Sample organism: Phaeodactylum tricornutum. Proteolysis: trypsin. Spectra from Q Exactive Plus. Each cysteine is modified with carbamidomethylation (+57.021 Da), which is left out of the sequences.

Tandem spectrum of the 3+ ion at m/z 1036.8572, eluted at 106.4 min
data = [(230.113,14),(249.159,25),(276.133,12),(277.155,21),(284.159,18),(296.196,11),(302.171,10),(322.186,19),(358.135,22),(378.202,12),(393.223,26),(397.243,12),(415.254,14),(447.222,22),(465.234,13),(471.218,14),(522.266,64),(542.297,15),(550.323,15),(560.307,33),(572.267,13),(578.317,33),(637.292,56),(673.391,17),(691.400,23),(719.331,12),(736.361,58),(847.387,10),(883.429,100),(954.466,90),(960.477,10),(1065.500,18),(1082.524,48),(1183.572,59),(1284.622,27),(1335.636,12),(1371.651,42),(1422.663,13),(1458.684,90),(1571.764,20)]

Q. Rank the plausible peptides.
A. LYTSLIFQTLNDQISSTTQAFVDEAFR
Assignment confidence: firm

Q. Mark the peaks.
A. 230.113 (QT internal), 249.159 (a2+), 276.133 (FQ internal), 277.155 (b2+), 284.159 (TSL-H2O internal), 302.171 (TSL internal), 322.186 (y2+), 358.135 (NDQ internal), 378.202 (b3+), 393.223 (y3+), 415.254 (TSLI internal), 447.222 (b4-H2O+), 465.234 (b4+), 471.218 (LNDQ internal), 522.266 (y4+), 550.323 (a5+), 560.307 (b5-H2O+), 578.317 (b5+), 637.292 (y5+), 673.391 (b6-H2O+), 691.400 (b6+), 719.331 (y6-NH3+), 736.361 (y6+), 883.429 (y7+), 954.466 (y8+), 1065.500 (y9-NH3+), 1082.524 (y9+), 1183.572 (y10+), 1284.622 (y11+), 1371.651 (y12+), 1458.684 (y13+), 1571.764 (y14+)

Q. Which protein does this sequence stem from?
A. Aminopeptidase N (PTTT1_LOCUS22163, A0A8J9S8T6), residues 262 to 288.

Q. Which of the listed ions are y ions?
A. y2, y3, y4, y5, y6, y7, y8, y9, y10, y11, y12, y13 and y14.